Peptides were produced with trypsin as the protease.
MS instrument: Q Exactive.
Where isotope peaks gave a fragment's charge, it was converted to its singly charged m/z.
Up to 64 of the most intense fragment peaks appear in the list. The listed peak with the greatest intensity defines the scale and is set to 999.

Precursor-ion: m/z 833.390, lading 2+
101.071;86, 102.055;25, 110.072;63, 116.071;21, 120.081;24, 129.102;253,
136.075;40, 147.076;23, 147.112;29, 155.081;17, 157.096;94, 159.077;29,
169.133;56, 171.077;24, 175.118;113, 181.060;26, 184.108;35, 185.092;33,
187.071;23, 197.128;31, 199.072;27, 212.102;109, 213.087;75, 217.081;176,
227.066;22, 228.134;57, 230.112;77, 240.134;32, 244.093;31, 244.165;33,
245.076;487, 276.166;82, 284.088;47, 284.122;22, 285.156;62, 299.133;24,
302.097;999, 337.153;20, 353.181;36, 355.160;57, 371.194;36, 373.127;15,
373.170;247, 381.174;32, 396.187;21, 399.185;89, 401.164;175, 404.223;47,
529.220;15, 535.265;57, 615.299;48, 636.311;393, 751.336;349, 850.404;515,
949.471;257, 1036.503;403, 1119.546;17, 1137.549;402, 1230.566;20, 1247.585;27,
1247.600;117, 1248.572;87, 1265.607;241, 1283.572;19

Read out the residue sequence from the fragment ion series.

From precursor m/z 833.390 and charge 2+, the neutral mass comes to 1664.765 Da.

y ladder from the C-terminus, baseline water + proton = 19.018:
y1 175.118: +156.100 = R
y2 276.166: +101.048 = T
y3 404.223: +128.057 = Q
y4 535.265: +131.042 = M
y5 636.311: +101.046 = T
y6 751.336: +115.025 = D
y7 850.404: +99.068 = V
y8 949.471: +99.067 = V
y9 1036.503: +87.032 = S
y10 1137.549: +101.046 = T
y11 1265.607: +128.058 = Q
The last y ion falls 400.17 short of MH+, which corresponds to residues not identified by this step

b-ion series, N-terminus onward, starting at 1.007 (a proton):
b2 245.076: +244.069 = a gap consistent with D + E, or M(+15.99) + P
b3 302.097: +57.021 = G
b4 401.164: +99.067 = V
b5 529.220: +128.056 = Q

These singly charged ions give only part of the sequence: (244.069 Da)GVQTSVVDTMQTR.

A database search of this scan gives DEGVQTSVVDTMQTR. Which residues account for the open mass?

- DE: calculated 244.070, observed 244.069
Whole peptide: calculated 1664.768 Da, measured 1664.765.

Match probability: 99%
Fragment ions:
- 302.097: b3
- 850.404: y7
- 245.076: b2
- 1036.503: y9
- 1137.549: y10
- 636.311: y5
- 751.336: y6
- 949.471: y8
- 129.102: internal-GV-CO
- 373.170: a4
- 1265.607: y11
- 217.081: a2
- 401.164: b4
- 1247.600: y11-H2O
- 175.118: y1
- 212.102: internal-QT-H2O
- 157.096: internal-GV
- 1248.572: y11-NH3
- 101.071: immonium Q
- 276.166: y2
- 230.112: internal-QT
- 285.156: internal-GVQ
- 535.265: y4
- 228.134: internal-VQ
- 284.088: b3-H2O
- 404.223: y3
- 159.077: internal-EG-CO
- 102.055: immonium E
- 187.071: internal-EG
- 227.066: b2-H2O
- 1119.546: y10-H2O
- 529.220: b5